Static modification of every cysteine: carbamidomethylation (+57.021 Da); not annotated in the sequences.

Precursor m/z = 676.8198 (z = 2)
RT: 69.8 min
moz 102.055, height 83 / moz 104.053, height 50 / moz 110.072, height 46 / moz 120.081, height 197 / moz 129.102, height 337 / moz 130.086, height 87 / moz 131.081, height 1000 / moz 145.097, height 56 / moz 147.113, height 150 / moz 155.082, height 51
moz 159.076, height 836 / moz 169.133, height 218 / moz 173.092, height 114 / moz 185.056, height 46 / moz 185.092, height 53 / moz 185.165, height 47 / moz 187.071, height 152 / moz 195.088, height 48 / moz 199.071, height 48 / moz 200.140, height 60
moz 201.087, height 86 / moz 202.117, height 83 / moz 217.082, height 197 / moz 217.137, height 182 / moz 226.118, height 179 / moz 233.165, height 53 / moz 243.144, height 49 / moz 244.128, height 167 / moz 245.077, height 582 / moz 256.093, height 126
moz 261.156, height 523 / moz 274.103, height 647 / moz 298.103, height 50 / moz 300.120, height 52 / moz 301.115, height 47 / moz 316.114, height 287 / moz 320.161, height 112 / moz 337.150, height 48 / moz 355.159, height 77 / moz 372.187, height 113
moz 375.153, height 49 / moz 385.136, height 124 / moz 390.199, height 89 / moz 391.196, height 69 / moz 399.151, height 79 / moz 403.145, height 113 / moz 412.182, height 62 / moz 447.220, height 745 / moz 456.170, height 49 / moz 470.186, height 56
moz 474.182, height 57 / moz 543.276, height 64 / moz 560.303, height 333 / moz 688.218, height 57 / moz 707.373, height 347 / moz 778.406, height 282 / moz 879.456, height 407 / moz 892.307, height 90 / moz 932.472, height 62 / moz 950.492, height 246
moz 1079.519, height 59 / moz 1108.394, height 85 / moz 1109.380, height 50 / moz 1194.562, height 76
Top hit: SADEATAFIGENK 99%
PTMs: none
Formula: C57H89N15O23
Calculated mass: 1351.6256 Da
Matched intensity: 83%
Bond coverage: 11 of 12
Measured neutral mass: 1351.625 Da
What each peak is: 131.081 a2, 159.076 b2, 447.220 y4, 274.103 b3, 245.077 int. DE, 261.156 y2, 879.456 y8, 707.373 y6, 129.102 y1-H2O, 560.303 y5, 316.114 int. ADE, 778.406 y7, 950.492 y9, 120.081 Imm-F, 217.082 int. DE-CO, 244.128 y2-NH3, 187.071 int. AD, 147.113 y1, 256.093 b3-H2O, 385.136 b4-H2O, 173.092 int. AT, 403.145 b4, 372.187 y3-H2O, 320.161 int. TAF, 390.199 y3, 130.086 y1-NH3, 201.087 int. EA, 102.055 Imm-E, 1194.562 y11, 391.196 int. ATAF, 543.276 y5-NH3, 474.182 b5, 145.097 int. AT-CO, 155.082 int. AT-H2O, 298.103 int. ADE-H2O, 243.144 y2-H2O, 375.153 a4, 456.170 b5-H2O, 301.115 int. GEN

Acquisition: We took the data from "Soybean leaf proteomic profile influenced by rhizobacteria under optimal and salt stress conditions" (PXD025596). The sample comes from Glycine max. Protein cleavage by trypsin. What were the spectra measured on? Q Exactive HF.